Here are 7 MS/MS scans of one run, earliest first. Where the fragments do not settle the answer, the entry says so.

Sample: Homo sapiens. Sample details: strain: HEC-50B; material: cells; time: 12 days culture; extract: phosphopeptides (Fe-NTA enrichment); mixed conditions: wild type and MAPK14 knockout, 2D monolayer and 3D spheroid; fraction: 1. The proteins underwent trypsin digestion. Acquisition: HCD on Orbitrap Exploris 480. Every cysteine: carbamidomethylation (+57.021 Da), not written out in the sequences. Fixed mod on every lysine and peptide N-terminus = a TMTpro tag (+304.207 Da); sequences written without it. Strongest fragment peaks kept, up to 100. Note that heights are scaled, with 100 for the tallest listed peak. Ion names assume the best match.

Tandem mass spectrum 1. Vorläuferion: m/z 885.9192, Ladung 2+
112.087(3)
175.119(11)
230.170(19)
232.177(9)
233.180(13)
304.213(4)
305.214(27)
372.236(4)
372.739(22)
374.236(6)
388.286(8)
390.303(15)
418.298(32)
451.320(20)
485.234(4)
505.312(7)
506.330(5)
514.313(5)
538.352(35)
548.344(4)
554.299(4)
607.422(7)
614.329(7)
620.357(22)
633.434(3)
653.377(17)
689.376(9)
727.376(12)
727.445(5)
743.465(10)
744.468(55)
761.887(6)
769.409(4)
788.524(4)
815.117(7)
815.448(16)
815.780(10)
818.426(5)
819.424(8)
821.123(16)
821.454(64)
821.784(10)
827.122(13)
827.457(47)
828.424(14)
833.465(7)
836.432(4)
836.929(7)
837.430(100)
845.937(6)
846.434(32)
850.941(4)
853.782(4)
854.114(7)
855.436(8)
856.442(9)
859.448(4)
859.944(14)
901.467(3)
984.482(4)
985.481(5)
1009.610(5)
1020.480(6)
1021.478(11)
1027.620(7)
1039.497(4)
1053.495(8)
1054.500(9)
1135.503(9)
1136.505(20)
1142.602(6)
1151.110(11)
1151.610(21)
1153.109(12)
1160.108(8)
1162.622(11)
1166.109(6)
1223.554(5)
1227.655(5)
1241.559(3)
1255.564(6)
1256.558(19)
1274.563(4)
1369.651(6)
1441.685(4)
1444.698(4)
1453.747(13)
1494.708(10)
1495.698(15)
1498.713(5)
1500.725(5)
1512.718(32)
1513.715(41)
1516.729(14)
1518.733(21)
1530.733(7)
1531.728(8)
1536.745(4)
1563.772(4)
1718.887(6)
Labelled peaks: 451.320 (y1 +K), 538.352 (y2 +S), 653.377 (y3 +D), 855.436 (y5 +SD), 984.482 (y6 +E), 418.298 (b1 +L), 620.357 (b3 +SD), 837.430 (y5-H2O), 1053.495 (y7-H3PO4), 1255.564 (y9-H3PO4), 689.376 (b4-H3PO4), 818.426 (b5-H3PO4), 1020.480 (b7-H3PO4), 1135.503 (b8-H3PO4), 390.303 (a1), 836.929 (prec-H3PO4(2+)), 305.214 (tag ion), 856.442 (y5 iso1), 985.481 (y6 iso1), 1054.500 (y7-H3PO4 iso1)
Hits:
  LSDS[Phospho]ESDDSK (confidence 0.95)
Chemical formula: C57[13C]14H118N13[15N]4O32P; Precursor error: +1.2 ppm; Bonds covered: 7 of 9; Neutral mass: 1769.824 Da

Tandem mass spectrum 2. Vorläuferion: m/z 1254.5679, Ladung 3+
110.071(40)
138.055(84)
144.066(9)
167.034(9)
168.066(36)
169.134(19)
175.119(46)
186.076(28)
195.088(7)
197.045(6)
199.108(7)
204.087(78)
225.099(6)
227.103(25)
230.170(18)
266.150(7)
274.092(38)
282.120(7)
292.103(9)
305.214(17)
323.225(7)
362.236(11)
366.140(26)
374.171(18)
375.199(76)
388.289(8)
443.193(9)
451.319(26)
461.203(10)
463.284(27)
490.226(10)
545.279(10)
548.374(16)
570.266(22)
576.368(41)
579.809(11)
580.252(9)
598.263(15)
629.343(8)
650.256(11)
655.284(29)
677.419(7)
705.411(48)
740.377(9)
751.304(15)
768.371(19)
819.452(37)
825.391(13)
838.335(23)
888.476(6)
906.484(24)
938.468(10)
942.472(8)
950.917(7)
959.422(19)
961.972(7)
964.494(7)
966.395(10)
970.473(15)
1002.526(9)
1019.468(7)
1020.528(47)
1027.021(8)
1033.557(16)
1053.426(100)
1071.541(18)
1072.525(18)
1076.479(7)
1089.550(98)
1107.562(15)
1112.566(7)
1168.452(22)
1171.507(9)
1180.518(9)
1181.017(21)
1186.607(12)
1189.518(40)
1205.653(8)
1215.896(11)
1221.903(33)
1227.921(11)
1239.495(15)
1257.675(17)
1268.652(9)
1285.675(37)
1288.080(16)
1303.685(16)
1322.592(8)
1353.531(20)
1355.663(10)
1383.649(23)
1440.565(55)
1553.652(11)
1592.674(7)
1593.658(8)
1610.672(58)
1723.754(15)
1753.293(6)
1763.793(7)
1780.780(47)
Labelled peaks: 175.119 (y1 +R), 375.199 (y3 +AE), 490.226 (y4 +D), 650.256 (y5 +C), 751.304 (y6 +T), 838.335 (y7 +S), 966.395 (y8 +Q), 1053.426 (y9 +S), 1168.452 (y10 +D), 1239.495 (y11 +A), 1353.531 (y12 +N), 1440.565 (y13 +S), 1553.652 (y14 +I), 1610.672 (y15 +G), 1723.754 (y16 +I), 1780.780 (y17 +G), 959.422 (y18(2+) +H), 1076.479 (y20(2+) +FS), 1189.518 (y22(2+) +PE), 362.236 (b1 +G), 463.284 (b2 +T), 576.368 (b3 +L), 705.411 (b4 +E), 819.452 (b5 +N), 906.484 (b6 +S), 1020.528 (b7 +N), 1383.649 (b10 +S[Phospho]PV), 1019.468 (b16(2+)), 1592.674 (y15-H2O), 1593.658 (y15-NH3), 1180.518 (y22-H2O(2+)), 1181.017 (y22-NH3(2+)), 888.476 (b6-H2O), 1002.526 (b7-H2O), 1089.550 (b8-H3PO4), 1186.607 (b9-H3PO4), 1285.675 (b10-H3PO4), 970.473 (b16-H3PO4(2+)), 1027.021 (b17-H3PO4(2+)), 548.374 (a3), 677.419 (a4), 195.088 (HG internal), 199.108 (PE-CO internal), 225.099 (SH internal), 227.103 (PE internal), 282.120 (SHG internal), 374.171 (PEF internal), 461.203 (PEFS internal), 598.263 (PEFSH internal), 655.284 (PEFSHG internal), 110.071 (imm H), 305.214 (tag ion)
Hits:
  GTLENSNS[Phospho]PVPEFSHGIGISNADSQSTCDAER selected as M+1 (confidence 0.98)
Chemical formula: C145[13C]7H240N43[15N]2O62PS; Bonds covered: 26 of 31; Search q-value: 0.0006; Neutral mass: 3760.682 Da (M+1 peak)

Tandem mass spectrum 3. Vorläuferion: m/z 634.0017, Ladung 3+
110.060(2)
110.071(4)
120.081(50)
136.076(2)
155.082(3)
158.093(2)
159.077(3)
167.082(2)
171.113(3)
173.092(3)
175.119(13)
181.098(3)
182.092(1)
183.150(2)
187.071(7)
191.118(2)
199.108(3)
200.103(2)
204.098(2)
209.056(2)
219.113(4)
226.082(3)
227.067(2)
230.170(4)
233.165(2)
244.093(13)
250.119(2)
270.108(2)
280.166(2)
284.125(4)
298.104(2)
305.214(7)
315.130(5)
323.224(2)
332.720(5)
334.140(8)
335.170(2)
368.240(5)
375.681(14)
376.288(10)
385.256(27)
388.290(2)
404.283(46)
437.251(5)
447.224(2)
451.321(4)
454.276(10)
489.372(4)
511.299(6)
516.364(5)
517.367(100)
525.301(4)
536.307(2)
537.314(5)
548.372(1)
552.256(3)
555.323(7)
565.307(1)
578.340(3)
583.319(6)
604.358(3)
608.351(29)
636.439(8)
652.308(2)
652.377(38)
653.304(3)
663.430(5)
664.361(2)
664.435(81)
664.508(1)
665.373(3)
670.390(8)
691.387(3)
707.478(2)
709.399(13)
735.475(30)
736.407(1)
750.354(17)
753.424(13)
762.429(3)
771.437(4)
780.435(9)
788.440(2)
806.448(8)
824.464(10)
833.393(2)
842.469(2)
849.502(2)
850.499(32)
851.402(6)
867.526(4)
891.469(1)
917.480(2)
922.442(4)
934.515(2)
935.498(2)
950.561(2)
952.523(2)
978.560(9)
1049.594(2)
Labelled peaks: 175.119 (y1 +R), 385.256 (y3 +PI), 552.256 (y4 +S[Phospho]), 653.304 (y5 +T), 750.354 (y6 +P), 375.681 (y6(2+)), 851.402 (y7 +T), 922.442 (y8 +A), 404.283 (b1 +V), 517.367 (b2 +L), 664.435 (b3 +F), 735.475 (b4 +A), 850.499 (b5 +D), 978.560 (b6 +Q), 1049.594 (b7 +A), 158.093 (y1-NH3), 454.276 (y4-H3PO4), 555.323 (y5-H3PO4), 652.377 (y6-H3PO4), 753.424 (y7-H3PO4), 833.393 (y7-H2O), 824.464 (y8-H3PO4), 952.523 (y9-H3PO4), 376.288 (a1), 489.372 (a2), 636.439 (a3), 707.478 (a4), 950.561 (a6), 155.082 (AT-H2O internal), 159.077 (AD-CO internal), 171.113 (TP-CO internal), 173.092 (AT internal), 181.098 (TP-H2O internal), 187.071 (AD internal), 191.118 (FA-CO internal), 199.108 (TP internal), 200.103 (QA internal), 219.113 (FA internal), 244.093 (DQ internal), 315.130 (ADQ internal), 334.140 (FAD internal), 447.224 (LFAD internal), 120.081 (imm F), 305.214 (tag ion)
Hits:
  VLFADQATPTS[Phospho]PIR (confidence 0.99)
Chemical formula: C76[13C]7H136N19[15N]2O27P; Precursor error: +0.3 ppm; Bonds covered: 12 of 13; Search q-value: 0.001; Neutral mass: 1898.983 Da

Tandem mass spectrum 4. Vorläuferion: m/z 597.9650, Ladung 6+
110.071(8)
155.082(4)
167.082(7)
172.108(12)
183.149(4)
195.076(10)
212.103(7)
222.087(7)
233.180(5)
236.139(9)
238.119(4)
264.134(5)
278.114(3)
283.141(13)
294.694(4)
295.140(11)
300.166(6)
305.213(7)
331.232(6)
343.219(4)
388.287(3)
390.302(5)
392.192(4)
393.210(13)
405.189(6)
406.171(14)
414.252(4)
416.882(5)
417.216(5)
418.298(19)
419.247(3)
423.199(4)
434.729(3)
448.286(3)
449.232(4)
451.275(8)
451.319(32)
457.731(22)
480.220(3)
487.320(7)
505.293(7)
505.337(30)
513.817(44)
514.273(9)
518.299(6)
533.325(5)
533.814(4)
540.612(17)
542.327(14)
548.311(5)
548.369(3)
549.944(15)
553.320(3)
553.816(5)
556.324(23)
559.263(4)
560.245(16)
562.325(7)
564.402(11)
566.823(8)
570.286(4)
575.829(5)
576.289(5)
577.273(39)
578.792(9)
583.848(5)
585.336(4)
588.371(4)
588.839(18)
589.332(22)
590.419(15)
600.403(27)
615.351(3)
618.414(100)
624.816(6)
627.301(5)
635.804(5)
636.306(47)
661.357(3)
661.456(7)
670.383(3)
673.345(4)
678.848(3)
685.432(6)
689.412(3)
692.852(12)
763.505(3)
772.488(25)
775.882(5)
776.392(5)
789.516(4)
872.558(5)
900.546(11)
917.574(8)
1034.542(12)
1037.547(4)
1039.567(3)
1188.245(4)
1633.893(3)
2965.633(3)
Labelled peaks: 451.319 (y1 +K), 294.694 (y2(2+) +H), 685.432 (y3 +P), 343.219 (y3(2+)), 576.289 (y7(2+)), 624.816 (y8(2+) +P), 416.882 (y8(3+)), 673.345 (y9(2+) +P), 449.232 (y9(3+)), 533.325 (b2 +EV), 670.383 (b3 +H), 393.210 (b4(2+) +D), 457.731 (b5(2+) +E), 514.273 (b6(2+) +L), 578.792 (b7(2+) +E), 636.306 (b8(2+) +D), 692.852 (b9(2+) +L), 575.829 (y8-H3PO4(2+)), 627.301 (b8-H2O(2+)), 775.882 (b11-H3PO4(2+)), 589.332 (PPPPLS internal), 110.071 (imm H), 305.213 (tag ion), 417.216 (y8(3+) iso1)
Hits:
  EVHDELEDLPS[Phospho]PPPPLSPPPTTS[Phospho]PHK selected as M+1 (confidence 0.60)
  EVHDELEDLPS[Phospho]PPPPLSPPPTT[Phospho]SPHK selected as M+1 (confidence 0.10)
  EVHDELEDLPS[Phospho]PPPPLSPPPT[Phospho]TSPHK selected as M+1 (confidence 0.10)
  EVHDELEDLPSPPPPLS[Phospho]PPPTTS[Phospho]PHK selected as M+1 (confidence 0.10)
Neutral mass: 3581.746 Da (M+1 peak)

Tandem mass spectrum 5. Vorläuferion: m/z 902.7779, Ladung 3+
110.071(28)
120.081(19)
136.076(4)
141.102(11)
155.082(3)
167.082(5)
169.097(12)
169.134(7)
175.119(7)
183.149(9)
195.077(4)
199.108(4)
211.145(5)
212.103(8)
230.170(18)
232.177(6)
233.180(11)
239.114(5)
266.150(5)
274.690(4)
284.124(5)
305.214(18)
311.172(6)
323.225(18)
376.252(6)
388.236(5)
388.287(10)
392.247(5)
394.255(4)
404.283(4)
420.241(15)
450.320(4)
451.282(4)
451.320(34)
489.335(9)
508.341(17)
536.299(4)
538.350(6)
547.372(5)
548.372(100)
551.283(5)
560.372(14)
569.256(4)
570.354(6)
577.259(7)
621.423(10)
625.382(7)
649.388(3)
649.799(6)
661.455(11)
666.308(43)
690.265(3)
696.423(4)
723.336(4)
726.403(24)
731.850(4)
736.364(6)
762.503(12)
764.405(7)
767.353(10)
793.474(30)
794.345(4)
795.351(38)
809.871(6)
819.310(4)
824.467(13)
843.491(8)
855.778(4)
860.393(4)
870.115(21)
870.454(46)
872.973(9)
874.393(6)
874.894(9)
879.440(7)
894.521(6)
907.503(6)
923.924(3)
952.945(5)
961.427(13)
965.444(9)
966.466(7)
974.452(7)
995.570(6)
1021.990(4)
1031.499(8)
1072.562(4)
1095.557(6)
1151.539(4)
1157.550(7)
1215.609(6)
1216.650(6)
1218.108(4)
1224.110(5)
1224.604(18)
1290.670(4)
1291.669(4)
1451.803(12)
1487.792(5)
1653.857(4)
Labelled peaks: 451.320 (y1 +K), 538.350 (y2 +S), 625.382 (y3 +S), 696.423 (y4 +A), 793.474 (y5 +P), 392.247 (b1 +S), 536.299 (b3 +GS), 649.388 (b4 +L), 764.405 (b5 +D), 879.440 (b6 +D), 966.466 (b7 +S), 388.236 (y5-H2O(2+)), 120.081 (imm F), 305.214 (tag ion)
Hits:
  SGSLDDSFS[Phospho]DFQELPASSK selected as M+1 (confidence 0.50)
  SGSLDDS[Phospho]FSDFQELPASSK selected as M+1 (confidence 0.05)
Neutral mass: 2705.312 Da (M+1 peak)

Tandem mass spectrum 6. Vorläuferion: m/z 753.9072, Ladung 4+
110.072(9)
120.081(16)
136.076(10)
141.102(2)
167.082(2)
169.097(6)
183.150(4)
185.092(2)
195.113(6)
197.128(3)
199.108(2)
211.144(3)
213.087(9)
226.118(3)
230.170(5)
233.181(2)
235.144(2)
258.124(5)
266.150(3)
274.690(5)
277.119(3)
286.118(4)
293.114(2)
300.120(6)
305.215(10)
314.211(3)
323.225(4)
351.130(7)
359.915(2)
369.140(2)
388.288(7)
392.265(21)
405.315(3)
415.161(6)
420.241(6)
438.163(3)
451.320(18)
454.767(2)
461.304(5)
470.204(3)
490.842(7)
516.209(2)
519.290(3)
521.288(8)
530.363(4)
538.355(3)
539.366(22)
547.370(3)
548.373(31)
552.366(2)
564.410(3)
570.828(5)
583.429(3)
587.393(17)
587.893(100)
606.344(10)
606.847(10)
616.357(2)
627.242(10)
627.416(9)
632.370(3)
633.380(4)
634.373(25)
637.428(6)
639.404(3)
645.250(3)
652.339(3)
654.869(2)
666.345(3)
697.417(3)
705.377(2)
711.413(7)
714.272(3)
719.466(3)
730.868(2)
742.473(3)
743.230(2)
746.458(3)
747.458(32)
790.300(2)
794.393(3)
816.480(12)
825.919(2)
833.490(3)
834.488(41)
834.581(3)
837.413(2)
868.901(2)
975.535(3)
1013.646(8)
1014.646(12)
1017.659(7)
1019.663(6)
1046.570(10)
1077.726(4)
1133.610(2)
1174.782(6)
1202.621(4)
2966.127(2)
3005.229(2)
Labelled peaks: 451.320 (y1 +K), 548.373 (y2 +P), 274.690 (y2(2+)), 490.842 (y3(2+) +K), 1077.726 (y4 +P), 539.366 (y4(2+)), 359.915 (y4(3+)), 1174.782 (y5 +P), 587.893 (y5(2+)), 392.265 (y5(3+)), 637.428 (y6(2+) +V), 420.241 (b1 +D), 521.288 (b2 +T), 634.373 (b3 +L), 747.458 (b4 +L), 834.488 (b5 +S), 1046.570 (b7 +PD), 1133.610 (b8 +S), 530.363 (y2-H2O), 616.357 (b3-H2O), 816.480 (b5-H2O), 1202.621 (b9-H3PO4), 719.466 (a4), 167.082 (SP-H2O internal), 185.092 (SP internal), 195.113 (PP internal), 197.128 (VP internal), 213.087 (PD internal), 277.119 (FE internal), 293.114 (EY internal), 300.120 (SPD internal), 627.416 (PPK internal), 743.230 (PDSS[Phospho]FE internal), 120.081 (imm F), 136.076 (imm Y), 305.215 (tag ion)
Hits:
  DTLLSPDSS[Phospho]FEYVPPKPK (confidence 0.75)
  DTLLSPDS[Phospho]SFEYVPPKPK (confidence 0.15)
  DTLLSPDSSFEY[Phospho]VPPKPK (confidence 0.05)
Neutral mass: 3011.600 Da

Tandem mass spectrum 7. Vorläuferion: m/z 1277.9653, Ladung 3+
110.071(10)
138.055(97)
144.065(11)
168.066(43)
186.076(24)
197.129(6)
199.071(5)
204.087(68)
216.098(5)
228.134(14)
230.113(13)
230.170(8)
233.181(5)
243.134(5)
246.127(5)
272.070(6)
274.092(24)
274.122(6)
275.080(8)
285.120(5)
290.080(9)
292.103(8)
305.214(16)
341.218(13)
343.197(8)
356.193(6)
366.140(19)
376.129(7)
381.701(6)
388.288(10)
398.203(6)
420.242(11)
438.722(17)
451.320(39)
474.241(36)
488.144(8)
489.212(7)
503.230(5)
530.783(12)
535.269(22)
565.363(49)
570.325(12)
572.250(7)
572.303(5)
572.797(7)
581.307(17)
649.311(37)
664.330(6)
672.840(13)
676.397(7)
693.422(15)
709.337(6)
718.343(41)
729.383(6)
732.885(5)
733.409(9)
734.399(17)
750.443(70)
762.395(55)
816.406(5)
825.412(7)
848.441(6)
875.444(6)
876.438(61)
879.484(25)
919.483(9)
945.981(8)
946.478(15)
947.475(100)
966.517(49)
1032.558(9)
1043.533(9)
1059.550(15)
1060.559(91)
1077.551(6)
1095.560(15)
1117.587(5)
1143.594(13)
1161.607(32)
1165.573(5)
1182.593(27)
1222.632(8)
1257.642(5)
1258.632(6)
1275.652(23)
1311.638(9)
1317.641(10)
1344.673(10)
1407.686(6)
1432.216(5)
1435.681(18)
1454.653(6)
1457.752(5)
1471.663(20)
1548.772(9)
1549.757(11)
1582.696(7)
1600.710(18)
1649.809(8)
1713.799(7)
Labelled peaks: 451.320 (y1 +K), 565.363 (y2 +N), 693.422 (y3 +Q), 750.443 (y4 +G), 879.484 (y5 +E), 966.517 (y6 +S), 1095.560 (y7 +E), 1182.593 (y8 +S), 1311.638 (y9 +E), 1471.663 (y10 +C), 1600.710 (y11 +E), 1713.799 (y12 +L), 420.242 (b1 +D), 535.269 (b2 +D), 649.311 (b3 +N), 762.395 (b4 +I), 876.438 (b5 +N), 947.475 (b6 +A), 1060.559 (b7 +L), 1161.607 (b8 +T), 1275.652 (b9 +N), 1435.681 (b10 +C), 1548.772 (b11 +I), 1649.809 (b12 +T), 676.397 (y3-NH3), 1077.551 (y7-H2O), 1165.573 (y8-NH3), 1582.696 (y11-H2O), 1043.533 (b7-NH3), 1143.594 (b8-H2O), 1257.642 (b9-H2O), 1258.632 (b9-NH3), 734.399 (a4), 848.441 (a5), 919.483 (a6), 1032.558 (a7), 1407.686 (a10), 216.098 (TN internal), 228.134 (NI internal), 230.113 (TQ internal), 243.134 (LE internal), 246.127 (CI-CO internal), 272.070 (EC-H2O internal), 274.122 (CI internal), 275.080 (NC internal), 290.080 (EC internal), 341.218 (LNL internal), 343.197 (ITQ internal), 356.193 (QLN internal), 376.129 (TNC internal), 489.212 (LTNC internal), 503.230 (CITQ internal), 305.214 (tag ion)
Hits:
  DDNINALTNCITQLNLLECESESEGQNK selected as M+1 (confidence 0.98)
Chemical formula: C145[13C]14H262N40[15N]4O60S2; Bonds covered: 24 of 27; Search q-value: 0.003; Neutral mass: 3830.874 Da (M+1 peak)